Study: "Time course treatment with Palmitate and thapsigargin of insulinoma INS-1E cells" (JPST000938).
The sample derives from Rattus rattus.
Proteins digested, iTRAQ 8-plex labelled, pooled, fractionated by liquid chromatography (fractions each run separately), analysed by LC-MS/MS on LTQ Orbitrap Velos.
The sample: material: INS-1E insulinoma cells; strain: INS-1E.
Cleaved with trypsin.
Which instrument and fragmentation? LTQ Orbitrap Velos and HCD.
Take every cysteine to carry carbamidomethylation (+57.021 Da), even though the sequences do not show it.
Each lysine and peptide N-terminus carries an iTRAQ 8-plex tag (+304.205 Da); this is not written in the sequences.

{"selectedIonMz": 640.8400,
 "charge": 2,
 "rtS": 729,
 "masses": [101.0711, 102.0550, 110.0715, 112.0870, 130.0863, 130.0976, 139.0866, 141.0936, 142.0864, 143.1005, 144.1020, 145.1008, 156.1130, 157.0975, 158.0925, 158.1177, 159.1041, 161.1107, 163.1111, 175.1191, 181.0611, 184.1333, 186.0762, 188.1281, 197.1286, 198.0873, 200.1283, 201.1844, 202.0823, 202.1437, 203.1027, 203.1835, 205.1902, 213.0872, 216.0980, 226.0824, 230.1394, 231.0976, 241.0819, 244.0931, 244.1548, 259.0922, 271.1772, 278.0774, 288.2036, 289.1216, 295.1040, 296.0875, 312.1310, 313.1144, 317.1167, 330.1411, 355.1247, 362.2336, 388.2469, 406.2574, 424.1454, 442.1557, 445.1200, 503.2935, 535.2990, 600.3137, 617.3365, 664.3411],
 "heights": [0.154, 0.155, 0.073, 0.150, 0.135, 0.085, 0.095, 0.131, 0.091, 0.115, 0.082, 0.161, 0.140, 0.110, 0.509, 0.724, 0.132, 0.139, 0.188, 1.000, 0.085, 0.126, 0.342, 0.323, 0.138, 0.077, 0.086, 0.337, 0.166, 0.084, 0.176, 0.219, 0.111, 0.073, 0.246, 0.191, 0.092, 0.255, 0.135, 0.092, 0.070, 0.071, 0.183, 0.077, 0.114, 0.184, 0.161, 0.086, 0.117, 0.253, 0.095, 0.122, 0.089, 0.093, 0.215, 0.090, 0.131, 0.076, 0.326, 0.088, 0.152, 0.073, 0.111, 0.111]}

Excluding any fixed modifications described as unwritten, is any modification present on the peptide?
No, there is none to report.

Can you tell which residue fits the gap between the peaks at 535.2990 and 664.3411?
The gap is 129.0421, which matches glutamate (E), residue mass 129.0426.

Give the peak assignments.
175.1191 y1+ +R | 288.2036 y2+ +L | 503.2935 y4+ +SQ | 617.3365 y5+ +N | 406.2574 b1+ +T | 535.2990 b2+ +E | 664.3411 b3+ +E | 158.0925 y1-NH3+ | 271.1772 y2-NH3+ | 600.3137 y5-NH3+ | 312.1310 int NSQ-H2O | 330.1411 int NSQ | 101.0711 Q immonium | 102.0550 E immonium | 112.0870 R-NH3 immonium

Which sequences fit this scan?
TEENSQLR, 99%

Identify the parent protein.
von Willebrand factor A domain-containing protein 5A (Vwa5a, Q75WE7, Rattus norvegicus), residues 298 to 305 (other genes whose proteins hold it: 1).

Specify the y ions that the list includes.
y1, y2, y4 and y5.